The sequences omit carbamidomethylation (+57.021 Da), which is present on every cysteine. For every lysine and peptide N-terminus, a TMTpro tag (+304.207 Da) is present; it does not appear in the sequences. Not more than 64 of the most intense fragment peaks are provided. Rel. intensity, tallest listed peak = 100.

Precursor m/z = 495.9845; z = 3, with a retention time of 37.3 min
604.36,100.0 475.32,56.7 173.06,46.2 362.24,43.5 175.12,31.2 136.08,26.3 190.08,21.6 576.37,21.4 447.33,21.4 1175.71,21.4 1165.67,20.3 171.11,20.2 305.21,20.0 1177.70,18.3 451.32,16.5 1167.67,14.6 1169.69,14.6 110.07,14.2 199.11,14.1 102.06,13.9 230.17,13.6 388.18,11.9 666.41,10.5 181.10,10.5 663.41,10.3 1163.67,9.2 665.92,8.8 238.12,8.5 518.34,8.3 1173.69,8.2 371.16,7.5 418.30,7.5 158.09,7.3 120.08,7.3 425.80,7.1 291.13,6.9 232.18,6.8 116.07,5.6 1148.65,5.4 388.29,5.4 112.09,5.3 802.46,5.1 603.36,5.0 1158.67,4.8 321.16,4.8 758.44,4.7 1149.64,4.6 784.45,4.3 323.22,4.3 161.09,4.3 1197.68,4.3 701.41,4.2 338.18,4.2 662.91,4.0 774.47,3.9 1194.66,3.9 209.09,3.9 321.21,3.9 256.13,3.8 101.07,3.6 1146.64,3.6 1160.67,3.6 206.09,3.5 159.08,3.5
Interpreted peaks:
175.12: y1
338.18: y2
418.30: b1
425.80: b2^2+
518.34: b4^2+
158.09: y1-17
321.16: y2-17
101.07: imm(Q)
112.09: imm(R-17)
136.08: imm(Y)
305.21: tag ion
Peptide candidates:
#1 LKQGLYR: fairly high, 90%
Formula: C56[13C]14H118N14[15N]4O16
Mass error: -0.5 ppm
Share of listed intensity explained: 15%
Backbone bonds with an ion: 5 of 6
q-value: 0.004
Protein: ATP-citrate synthase (ACLY, P53396)
Location: 1079-1085

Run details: Organism(s): Homo sapiens. Recorded for this sample: strain: HEK293; material: cells; fraction: 2. The peptides come from proteins digested with trypsin. The measurements used Q Exactive as the mass spectrometer and HCD for fragmentation.